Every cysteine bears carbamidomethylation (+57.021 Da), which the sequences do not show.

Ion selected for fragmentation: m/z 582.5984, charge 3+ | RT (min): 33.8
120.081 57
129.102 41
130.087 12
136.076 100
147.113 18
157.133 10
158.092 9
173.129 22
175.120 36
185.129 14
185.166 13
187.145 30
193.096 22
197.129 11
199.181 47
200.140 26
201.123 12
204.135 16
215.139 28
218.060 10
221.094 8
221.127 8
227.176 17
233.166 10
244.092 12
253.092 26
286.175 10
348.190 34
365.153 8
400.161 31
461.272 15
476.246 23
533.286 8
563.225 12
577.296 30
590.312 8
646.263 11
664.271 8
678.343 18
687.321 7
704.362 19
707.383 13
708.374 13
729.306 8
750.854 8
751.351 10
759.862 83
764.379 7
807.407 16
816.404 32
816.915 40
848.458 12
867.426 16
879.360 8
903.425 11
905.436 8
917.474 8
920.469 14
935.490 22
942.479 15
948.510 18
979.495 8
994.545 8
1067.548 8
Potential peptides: no reliable match
Precursor neutral mass: 1744.773 Da

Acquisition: The sample: organism: Turritopsis sp; material: cyst; treatment: mechanical injury. Protein digestion was performed with trypsin. Spectra were acquired by HCD fragmentation; the instrument was LTQ Orbitrap.